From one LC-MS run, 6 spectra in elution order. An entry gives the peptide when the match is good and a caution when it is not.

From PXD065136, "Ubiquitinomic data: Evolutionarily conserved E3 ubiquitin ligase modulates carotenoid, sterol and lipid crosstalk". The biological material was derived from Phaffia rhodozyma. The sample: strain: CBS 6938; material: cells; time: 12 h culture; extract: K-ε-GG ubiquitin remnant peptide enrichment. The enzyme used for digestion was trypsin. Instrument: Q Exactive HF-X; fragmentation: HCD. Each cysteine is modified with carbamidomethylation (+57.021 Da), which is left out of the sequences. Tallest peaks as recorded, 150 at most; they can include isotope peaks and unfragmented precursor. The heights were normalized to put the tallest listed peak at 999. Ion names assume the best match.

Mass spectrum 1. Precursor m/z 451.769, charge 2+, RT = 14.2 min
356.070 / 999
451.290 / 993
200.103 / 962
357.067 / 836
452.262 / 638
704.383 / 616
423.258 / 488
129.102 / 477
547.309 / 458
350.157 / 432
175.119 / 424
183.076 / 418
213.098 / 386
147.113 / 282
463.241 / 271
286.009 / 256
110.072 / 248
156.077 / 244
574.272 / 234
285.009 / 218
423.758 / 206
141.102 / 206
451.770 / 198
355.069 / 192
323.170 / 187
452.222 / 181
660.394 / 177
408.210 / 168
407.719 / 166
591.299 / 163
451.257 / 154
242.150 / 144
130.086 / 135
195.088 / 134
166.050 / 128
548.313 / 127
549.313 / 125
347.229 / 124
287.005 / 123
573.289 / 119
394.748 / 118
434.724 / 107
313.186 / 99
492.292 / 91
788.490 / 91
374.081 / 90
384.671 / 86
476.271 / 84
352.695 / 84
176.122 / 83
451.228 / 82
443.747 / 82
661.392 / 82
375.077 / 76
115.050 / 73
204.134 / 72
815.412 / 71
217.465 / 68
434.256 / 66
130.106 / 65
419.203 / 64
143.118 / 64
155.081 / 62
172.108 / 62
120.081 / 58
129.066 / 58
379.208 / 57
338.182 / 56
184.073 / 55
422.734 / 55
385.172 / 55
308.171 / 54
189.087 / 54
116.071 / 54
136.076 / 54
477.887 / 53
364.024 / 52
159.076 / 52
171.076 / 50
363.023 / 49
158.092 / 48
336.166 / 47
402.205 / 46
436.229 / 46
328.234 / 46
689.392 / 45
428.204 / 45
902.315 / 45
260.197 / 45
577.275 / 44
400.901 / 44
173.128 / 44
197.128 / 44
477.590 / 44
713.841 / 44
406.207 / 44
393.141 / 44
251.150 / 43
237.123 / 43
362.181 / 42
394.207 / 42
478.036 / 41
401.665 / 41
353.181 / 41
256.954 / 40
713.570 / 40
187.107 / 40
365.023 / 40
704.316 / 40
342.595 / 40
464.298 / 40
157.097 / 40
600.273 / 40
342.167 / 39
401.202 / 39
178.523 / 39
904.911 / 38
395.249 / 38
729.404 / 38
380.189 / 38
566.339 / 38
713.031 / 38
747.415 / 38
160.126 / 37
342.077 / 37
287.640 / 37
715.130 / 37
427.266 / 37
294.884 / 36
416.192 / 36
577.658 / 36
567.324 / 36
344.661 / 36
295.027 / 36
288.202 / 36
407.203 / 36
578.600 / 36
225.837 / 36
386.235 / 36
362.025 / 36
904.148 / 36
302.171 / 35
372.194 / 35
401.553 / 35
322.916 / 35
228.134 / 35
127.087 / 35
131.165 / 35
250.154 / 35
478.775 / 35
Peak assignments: [(129.102, "y1-H2O"), (130.086, "y1-NH3"), (130.106, "y1-H2O isotope"), (147.113, "y1"), (260.197, "y2"), (328.234, "a2"), (347.229, "y3"), (427.266, "b3"), (451.770, "prec(2+)"), (476.271, "y4"), (547.309, "y5"), (548.313, "y5 isotope"), (660.394, "y6"), (661.392, "y6 isotope")]
Peptide matches:
1. K(gg)LAESLK, probability 0.90
Neutral mass: 901.523 Da
Likely also present: AQIQIHGH [z=2] - y1 156.077, b2 200.103, y2 213.098, b3 313.186, y3 350.157, y4 463.241, y5 591.299, y6 704.383

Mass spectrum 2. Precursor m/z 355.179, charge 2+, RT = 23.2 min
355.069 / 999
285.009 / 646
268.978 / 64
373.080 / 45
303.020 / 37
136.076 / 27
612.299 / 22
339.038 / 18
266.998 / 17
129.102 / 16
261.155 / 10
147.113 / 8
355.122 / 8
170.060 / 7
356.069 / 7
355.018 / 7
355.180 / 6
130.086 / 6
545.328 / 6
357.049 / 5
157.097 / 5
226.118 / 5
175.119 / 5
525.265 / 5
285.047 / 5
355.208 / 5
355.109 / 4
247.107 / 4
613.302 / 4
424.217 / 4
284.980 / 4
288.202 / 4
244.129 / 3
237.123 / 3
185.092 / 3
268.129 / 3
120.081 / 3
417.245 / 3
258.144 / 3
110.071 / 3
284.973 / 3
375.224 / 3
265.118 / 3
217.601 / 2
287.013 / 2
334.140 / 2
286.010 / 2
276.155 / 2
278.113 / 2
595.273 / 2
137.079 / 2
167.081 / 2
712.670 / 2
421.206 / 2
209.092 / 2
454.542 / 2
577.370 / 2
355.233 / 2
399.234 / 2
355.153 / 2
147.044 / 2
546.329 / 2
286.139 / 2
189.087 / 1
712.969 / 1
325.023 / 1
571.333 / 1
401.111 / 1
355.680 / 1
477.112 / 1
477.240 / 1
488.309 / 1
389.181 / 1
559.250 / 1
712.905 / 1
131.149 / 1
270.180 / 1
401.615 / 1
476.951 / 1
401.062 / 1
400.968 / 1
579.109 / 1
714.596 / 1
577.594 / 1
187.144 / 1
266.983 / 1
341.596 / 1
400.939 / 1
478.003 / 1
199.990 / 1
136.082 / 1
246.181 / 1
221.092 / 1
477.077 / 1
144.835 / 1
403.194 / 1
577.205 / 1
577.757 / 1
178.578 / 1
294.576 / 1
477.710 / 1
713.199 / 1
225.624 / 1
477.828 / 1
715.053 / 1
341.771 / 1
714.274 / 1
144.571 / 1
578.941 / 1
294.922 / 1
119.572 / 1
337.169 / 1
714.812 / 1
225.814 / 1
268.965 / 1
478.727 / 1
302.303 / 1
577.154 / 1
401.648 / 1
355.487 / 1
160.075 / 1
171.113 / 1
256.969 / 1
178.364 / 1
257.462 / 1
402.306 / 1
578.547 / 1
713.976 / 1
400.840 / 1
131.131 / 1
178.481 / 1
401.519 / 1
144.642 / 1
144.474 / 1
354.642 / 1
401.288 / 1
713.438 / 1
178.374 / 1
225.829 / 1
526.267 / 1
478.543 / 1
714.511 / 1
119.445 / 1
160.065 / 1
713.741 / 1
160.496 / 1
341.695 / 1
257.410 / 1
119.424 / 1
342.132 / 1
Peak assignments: nothing assigned
Peptide matches: no reliable match
Neutral mass: 708.343 Da

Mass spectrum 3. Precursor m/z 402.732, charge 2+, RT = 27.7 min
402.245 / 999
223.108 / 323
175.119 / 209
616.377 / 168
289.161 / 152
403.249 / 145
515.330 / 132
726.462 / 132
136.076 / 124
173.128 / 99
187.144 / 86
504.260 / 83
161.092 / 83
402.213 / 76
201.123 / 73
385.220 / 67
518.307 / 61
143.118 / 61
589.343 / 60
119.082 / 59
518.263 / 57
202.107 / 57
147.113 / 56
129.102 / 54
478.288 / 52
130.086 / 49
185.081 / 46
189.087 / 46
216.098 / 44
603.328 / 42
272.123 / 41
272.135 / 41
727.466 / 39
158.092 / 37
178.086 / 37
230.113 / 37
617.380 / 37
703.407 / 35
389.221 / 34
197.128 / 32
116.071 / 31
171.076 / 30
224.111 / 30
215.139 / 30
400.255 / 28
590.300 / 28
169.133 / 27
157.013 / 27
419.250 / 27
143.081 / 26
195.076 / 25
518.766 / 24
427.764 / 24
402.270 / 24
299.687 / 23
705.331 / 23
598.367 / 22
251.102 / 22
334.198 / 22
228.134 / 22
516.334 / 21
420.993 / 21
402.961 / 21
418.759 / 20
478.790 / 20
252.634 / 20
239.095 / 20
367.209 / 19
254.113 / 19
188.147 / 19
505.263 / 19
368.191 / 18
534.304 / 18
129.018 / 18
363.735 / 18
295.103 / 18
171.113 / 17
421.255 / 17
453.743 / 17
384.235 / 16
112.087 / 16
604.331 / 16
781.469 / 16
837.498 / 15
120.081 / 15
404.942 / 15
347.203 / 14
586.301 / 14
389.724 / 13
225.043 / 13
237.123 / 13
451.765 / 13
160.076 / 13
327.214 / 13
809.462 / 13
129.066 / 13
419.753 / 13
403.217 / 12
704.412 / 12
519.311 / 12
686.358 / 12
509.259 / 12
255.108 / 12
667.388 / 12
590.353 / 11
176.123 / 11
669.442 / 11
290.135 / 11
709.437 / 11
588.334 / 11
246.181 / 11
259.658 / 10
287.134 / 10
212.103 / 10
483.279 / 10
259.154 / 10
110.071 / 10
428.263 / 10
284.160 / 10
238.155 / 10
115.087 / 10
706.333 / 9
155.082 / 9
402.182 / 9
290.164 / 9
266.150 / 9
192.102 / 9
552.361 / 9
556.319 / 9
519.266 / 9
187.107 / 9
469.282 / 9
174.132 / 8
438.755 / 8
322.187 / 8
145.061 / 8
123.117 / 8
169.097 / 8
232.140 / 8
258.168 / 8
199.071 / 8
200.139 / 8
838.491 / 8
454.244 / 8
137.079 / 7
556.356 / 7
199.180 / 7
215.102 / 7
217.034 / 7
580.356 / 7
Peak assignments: [(112.087, "imm(R-NH3)"), (158.092, "y1-NH3"), (161.092, "a2"), (171.076, "b2-H2O"), (175.119, "y1"), (176.123, "y1 isotope"), (189.087, "b2"), (228.134, "internal-LGG"), (232.140, "y2"), (258.168, "y5(2+)"), (272.123, "b3-H2O"), (272.135, "y3-NH3"), (289.161, "y3"), (290.135, "b3"), (290.164, "y3 isotope"), (299.687, "y6-H2O(2+)"), (384.235, "y4-H2O"), (385.220, "y4-NH3"), (515.330, "y5"), (516.334, "y5 isotope"), (598.367, "y6-H2O"), (616.377, "y6"), (617.380, "y6 isotope"), (703.407, "y7"), (704.412, "y7 isotope")]
Peptide matches:
1. TSTLLGGR, probability 0.80
Neutral mass: 803.449 Da

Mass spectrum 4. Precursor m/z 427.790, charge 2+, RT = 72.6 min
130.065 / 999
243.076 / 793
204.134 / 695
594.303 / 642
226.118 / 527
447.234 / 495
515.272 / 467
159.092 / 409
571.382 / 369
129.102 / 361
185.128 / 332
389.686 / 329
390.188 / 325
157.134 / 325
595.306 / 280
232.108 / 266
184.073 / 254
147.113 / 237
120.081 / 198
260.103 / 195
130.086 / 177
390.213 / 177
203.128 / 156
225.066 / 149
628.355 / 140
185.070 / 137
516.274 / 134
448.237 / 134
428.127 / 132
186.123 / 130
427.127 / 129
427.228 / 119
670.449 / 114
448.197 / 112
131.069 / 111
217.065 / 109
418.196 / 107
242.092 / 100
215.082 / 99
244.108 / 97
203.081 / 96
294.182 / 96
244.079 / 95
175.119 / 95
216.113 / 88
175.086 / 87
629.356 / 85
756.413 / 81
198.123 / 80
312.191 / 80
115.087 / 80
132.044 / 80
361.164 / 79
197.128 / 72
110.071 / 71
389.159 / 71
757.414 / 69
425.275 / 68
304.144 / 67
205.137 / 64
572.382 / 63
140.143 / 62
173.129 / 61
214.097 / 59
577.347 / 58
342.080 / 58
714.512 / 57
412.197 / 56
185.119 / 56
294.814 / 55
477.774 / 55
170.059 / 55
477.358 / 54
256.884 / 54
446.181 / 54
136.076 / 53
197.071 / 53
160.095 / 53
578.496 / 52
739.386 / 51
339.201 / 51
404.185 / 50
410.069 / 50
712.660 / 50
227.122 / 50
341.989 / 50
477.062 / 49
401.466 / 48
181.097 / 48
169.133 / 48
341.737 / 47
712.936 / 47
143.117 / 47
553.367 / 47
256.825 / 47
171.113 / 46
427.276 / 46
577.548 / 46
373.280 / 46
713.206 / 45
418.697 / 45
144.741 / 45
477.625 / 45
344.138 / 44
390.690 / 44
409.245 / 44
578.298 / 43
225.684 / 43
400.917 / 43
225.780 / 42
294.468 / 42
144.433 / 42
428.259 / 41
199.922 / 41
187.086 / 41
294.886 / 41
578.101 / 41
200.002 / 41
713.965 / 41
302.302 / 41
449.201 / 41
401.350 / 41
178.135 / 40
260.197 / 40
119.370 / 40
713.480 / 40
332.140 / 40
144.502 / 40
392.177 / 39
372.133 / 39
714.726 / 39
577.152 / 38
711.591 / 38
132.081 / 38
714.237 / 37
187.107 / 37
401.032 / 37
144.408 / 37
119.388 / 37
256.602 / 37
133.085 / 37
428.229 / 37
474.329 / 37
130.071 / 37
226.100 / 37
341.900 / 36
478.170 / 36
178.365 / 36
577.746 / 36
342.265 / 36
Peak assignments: [(129.102, "y1-H2O"), (130.086, "y1-NH3"), (147.113, "y1"), (157.134, "a2"), (185.128, "b2"), (260.197, "y2"), (373.280, "y3"), (474.329, "y4"), (553.367, "y5-H2O"), (571.382, "y5"), (572.382, "y5 isotope"), (670.449, "y6")]
Peptide matches:
1. ALVPTLLK, probability 0.65
Neutral mass: 853.565 Da

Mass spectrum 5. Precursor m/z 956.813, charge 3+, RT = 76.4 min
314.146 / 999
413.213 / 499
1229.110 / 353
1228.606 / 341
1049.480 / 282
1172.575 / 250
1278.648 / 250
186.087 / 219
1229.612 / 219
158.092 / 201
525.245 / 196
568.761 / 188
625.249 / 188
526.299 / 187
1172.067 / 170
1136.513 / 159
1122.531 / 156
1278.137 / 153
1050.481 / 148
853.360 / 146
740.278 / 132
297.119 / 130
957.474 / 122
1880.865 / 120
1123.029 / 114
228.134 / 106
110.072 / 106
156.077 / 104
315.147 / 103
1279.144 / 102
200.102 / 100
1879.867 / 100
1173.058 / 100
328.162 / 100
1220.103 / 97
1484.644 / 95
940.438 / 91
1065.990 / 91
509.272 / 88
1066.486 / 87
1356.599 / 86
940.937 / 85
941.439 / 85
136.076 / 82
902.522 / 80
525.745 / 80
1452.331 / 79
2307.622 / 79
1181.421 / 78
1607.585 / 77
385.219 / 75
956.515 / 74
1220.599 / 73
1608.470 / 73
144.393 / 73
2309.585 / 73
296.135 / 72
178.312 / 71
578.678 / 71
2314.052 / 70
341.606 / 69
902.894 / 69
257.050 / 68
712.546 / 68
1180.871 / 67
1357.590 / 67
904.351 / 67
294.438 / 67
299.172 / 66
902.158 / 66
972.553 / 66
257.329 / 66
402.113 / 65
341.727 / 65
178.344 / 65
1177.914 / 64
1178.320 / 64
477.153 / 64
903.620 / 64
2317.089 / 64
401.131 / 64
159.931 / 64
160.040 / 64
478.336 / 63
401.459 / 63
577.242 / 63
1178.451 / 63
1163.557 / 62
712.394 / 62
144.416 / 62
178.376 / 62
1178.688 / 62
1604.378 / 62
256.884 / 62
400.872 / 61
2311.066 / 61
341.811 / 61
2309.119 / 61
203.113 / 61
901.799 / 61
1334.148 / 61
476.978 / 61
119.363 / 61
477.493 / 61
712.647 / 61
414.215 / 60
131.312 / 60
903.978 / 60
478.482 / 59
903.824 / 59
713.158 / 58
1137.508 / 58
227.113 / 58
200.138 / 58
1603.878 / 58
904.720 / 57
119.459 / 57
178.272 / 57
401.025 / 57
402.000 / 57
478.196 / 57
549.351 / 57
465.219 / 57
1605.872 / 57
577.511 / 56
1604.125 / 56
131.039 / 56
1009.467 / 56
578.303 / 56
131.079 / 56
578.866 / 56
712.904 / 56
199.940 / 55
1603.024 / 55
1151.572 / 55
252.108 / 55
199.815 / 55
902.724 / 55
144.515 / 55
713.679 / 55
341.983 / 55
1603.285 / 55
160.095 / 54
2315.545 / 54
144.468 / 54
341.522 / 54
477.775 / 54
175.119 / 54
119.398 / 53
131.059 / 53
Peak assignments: nothing assigned
Peptide matches: no confident match
Neutral mass: 2867.417 Da

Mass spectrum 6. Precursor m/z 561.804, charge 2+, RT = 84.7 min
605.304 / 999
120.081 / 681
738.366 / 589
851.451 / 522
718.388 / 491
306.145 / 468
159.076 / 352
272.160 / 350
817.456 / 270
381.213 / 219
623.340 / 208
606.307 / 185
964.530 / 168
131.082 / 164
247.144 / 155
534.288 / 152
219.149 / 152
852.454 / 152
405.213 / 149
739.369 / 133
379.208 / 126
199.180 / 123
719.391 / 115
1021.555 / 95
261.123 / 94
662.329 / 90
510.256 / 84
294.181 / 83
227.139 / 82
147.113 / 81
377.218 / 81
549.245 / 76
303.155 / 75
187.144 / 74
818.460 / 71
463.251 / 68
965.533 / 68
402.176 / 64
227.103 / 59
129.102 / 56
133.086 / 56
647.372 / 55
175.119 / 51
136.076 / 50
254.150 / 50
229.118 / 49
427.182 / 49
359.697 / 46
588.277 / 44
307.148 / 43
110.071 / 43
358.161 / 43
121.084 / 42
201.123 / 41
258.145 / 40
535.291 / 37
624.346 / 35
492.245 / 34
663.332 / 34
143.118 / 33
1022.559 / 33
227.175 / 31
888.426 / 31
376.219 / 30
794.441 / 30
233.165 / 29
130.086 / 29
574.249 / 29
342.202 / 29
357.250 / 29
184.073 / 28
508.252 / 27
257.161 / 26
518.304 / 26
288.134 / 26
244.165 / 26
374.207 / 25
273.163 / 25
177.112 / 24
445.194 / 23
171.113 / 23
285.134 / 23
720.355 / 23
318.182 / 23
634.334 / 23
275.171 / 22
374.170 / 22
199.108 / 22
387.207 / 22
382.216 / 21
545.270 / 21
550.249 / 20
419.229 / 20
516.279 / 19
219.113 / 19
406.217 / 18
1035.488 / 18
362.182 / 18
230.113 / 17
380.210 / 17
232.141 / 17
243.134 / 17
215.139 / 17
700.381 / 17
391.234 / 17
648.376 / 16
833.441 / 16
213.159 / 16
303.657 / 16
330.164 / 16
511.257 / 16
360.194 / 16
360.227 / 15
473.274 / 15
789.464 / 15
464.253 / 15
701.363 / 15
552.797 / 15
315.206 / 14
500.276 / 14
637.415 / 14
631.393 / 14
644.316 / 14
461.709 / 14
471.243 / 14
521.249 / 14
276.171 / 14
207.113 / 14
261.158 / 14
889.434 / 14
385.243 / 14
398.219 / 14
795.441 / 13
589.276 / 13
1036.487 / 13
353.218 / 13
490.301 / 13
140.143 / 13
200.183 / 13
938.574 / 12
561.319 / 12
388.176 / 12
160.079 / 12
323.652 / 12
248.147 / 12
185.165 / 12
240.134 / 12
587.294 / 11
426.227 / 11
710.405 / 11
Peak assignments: [(120.081, "imm(F)"), (121.084, "imm(F) isotope"), (129.102, "y1-H2O"), (130.086, "y1-NH3"), (131.082, "a2"), (143.118, "internal-GL-CO"), (147.113, "y1"), (159.076, "b2"), (160.079, "b2 isotope"), (171.113, "internal-GL"), (199.180, "internal-LI-CO"), (200.183, "internal-LI-CO isotope"), (201.123, "internal-ID-CO"), (215.139, "internal-LE-CO"), (227.175, "internal-LI"), (229.118, "internal-ID"), (243.134, "internal-LE"), (244.165, "a3"), (254.150, "b3-H2O"), (272.160, "b3"), (273.163, "b3 isotope"), (276.171, "y2-H2O"), (294.181, "y2"), (330.164, "internal-LES"), (342.202, "internal-LID"), (357.250, "a4"), (358.161, "internal-DLE"), (381.213, "y3"), (382.216, "y3 isotope"), (385.243, "b4"), (426.227, "y7(2+)"), (445.194, "internal-DLES"), (471.243, "internal-IDLE"), (492.245, "y4-H2O"), (500.276, "b5"), (510.256, "y4"), (511.257, "y4 isotope"), (552.797, "prec-H2O(2+)"), (623.340, "y5"), (624.346, "y5 isotope"), (720.355, "y6-H2O"), (738.366, "y6"), (739.369, "y6 isotope"), (833.441, "y7-H2O"), (851.451, "y7"), (852.454, "y7 isotope"), (964.530, "y8"), (965.533, "y8 isotope"), (1021.555, "y9"), (1022.559, "y9 isotope")]
Peptide matches:
1. TGLIDLESFK, probability 0.99
Neutral mass: 1121.593 Da